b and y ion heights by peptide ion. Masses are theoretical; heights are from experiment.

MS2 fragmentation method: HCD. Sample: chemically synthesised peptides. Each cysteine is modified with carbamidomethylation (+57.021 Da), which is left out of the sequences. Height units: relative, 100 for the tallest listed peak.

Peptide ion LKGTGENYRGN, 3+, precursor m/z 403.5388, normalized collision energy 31
133.061 15 y1
190.082 13 y2
242.186 15 b2
293.663 6 b6(2+)
299.208 5 b3
346.183 51 y3
400.255 6 b4
457.277 17 b5
509.247 100 y4
548.263 18 y10(2+)
586.320 15 b6
623.290 88 y5
700.362 7 b7
752.332 4 y6
809.354 5 y7
910.401 3 y8

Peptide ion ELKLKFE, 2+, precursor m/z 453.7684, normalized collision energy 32
148.060 100 y1
243.134 8 b2
295.129 74 y2
332.705 25 y5(2+)
380.242 18 b6(2+)
389.247 39 y6(2+)
423.224 67 y3
484.313 13 b4
536.308 61 y4
612.408 4 b5
664.403 78 y5
759.476 9 b6
777.487 7 y6

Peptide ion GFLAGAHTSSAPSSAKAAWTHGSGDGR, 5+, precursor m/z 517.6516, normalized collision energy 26
205.097 100 b2
232.140 35 y2
318.181 47 b3
343.154 29 y7(2+)
404.189 6 y4
414.871 6 y12(3+)
467.560 6 y14(3+)
491.221 18 y5
517.277 24 b6
522.236 12 y10(2+)
528.922 76 y16(3+)
548.242 71 y6
552.601 12 y17(3+)
557.755 47 y11(2+)
581.612 12 y18(3+)
610.622 29 y19(3+)
621.802 24 y12(2+)
644.305 41 y20(3+)
657.321 18 y13(2+)
685.301 12 y7
689.991 18 y21(3+)
700.837 18 y14(2+)
732.677 12 y23(3+)
744.353 12 y15(2+)
756.356 6 y24(3+)
792.879 24 y16(2+)

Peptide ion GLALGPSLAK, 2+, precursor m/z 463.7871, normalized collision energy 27
147.113 2 y1
171.113 54 b2
218.150 4 y2
242.150 60 b3
258.163 1 y5(2+)
331.234 2 y3
343.216 3 y7(2+)
355.234 4 b4
378.734 4 y8(2+)
412.255 2 b5
515.319 21 y5
572.340 100 y6
685.424 45 y7
756.461 59 y8

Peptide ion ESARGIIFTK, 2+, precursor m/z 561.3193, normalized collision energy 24
147.113 54 y1
248.160 63 y2
395.229 44 y3
437.743 7 b8(2+)
444.220 6 b4
488.267 20 b9(2+)
496.798 44 y9(2+)
508.313 15 y4
614.326 23 b6
678.419 9 y6
727.410 74 b7
874.478 100 b8
975.526 79 b9

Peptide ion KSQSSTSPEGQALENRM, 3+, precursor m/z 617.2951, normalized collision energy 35
150.058 7 y1
216.134 5 b2
306.159 7 y2
331.668 8 y5(2+)
344.193 6 b3
402.198 4 b8(2+)
420.202 59 y3
431.225 7 b4
466.720 8 b9(2+)
518.257 7 b5
549.245 100 y4
559.260 5 b11(2+)
572.774 14 y10(2+)
594.778 9 b12(2+)
619.305 12 b6
662.329 98 y5
706.337 67 b7
733.366 93 y6
803.389 2 b8
861.425 15 y7
918.446 34 y8
932.432 19 b9
989.453 10 b10
1047.489 8 y9
1117.512 4 b11
1144.542 3 y10
1188.549 3 b12

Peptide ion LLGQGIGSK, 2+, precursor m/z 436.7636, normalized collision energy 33
147.113 10 y1
227.175 11 b2
234.145 8 y2
284.197 2 b3
291.166 26 y3
380.222 2 y8(2+)
404.250 7 y4
461.272 24 y5
589.330 5 y6
646.352 100 y7
759.436 29 y8

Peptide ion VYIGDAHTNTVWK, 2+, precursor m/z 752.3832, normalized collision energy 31
147.113 32 y1
263.139 100 b2
333.192 57 y2
376.223 6 b3
432.261 4 y3
443.233 7 y7(2+)
478.751 7 y8(2+)
536.265 7 y9(2+)
536.757 6 b10(2+)
548.271 5 b5
564.775 36 y10(2+)
621.317 82 y11(2+)
647.351 11 y5
702.849 44 y12(2+)
748.399 23 y6
756.367 8 b7
857.415 8 b8
885.458 19 y7
956.495 18 y8
1071.522 12 y9
1072.506 17 b10
1128.543 70 y10
1171.574 15 b11
1241.627 36 y11
1357.654 7 b12

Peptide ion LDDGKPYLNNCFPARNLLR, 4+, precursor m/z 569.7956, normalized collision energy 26
175.119 2 y1
229.118 21 b2
344.145 2 b3
420.264 5 y7(2+)
458.907 2 y11(3+)
493.798 6 y8(2+)
573.814 10 y9(2+)
583.307 8 y14(3+)
626.005 3 y15(3+)
630.835 15 y10(2+)
645.012 15 y16(3+)
683.355 76 y17(3+)
687.857 20 y11(2+)
721.697 100 y18(3+)
744.399 5 y12(2+)
789.378 4 b7
825.930 2 y13(2+)
874.457 60 y14(2+)
902.462 2 b8

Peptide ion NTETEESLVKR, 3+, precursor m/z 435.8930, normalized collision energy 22
175.119 3 y1
216.098 27 b2
258.187 1 y4(2+)
301.703 11 y5(2+)
303.214 4 y2
345.140 2 b3
366.224 11 y6(2+)
402.282 7 y3
430.745 21 y7(2+)
481.269 80 y8(2+)
515.366 2 y4
545.791 100 y9(2+)
596.314 28 y10(2+)
602.398 4 y5
731.441 4 y6
860.484 2 y7